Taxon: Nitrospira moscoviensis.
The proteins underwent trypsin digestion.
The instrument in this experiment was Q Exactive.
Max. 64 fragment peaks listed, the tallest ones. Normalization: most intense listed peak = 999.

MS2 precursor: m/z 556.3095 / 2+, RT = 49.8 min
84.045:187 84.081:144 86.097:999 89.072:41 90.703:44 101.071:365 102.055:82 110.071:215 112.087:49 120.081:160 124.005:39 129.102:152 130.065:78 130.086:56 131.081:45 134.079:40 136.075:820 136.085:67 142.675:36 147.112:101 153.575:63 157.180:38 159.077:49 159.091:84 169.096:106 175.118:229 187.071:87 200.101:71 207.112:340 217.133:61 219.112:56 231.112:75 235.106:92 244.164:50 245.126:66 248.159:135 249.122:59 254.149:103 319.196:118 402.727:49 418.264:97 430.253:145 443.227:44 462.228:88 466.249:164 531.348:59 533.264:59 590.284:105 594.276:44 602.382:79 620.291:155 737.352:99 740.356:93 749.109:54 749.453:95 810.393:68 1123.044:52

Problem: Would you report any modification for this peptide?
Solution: Nope.

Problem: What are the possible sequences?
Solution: YAQFALVATK (0.99)

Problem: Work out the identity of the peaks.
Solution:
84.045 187 immonium Q-NH3
84.081 144 immonium K-NH3
86.097 999 immonium L/I
89.072 41 ?
90.703 44 ?
101.071 365 immonium Q
102.055 82 ?
110.071 215 ?
112.087 49 ?
120.081 160 immonium F
124.005 39 ?
129.102 152 y1-H2O
130.065 78 ?
130.086 56 y1-NH3
131.081 45 ?
134.079 40 ?
136.075 820 immonium Y
136.085 67 ?
142.675 36 ?
147.112 101 y1
153.575 63 ?
157.180 38 ?
159.077 49 ?
159.091 84 ?
169.096 106 ?
175.118 229 ?
187.071 87 ?
200.101 71 internal AQ
207.112 340 a2
217.133 61 ?
219.112 56 internal FA
231.112 75 ?
235.106 92 b2
244.164 50 ?
245.126 66 ?
248.159 135 y2
249.122 59 ?
254.149 103 ?
319.196 118 y3
402.727 49 ?
418.264 97 y4
430.253 145 y8-H2O²⁺
443.227 44 ?
462.228 88 ?
466.249 164 ?
531.348 59 y5
533.264 59 ?
590.284 105 ?
594.276 44 ?
602.382 79 y6
620.291 155 ?
737.352 99 ?
740.356 93 ?
749.109 54 ?
749.453 95 y7
810.393 68 ?
1123.044 52 ?

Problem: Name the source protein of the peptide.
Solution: 3-oxoacyl-[acyl-carrier-protein] synthase 2 (fabF, A0A0K2GCE9), residues 76 to 85.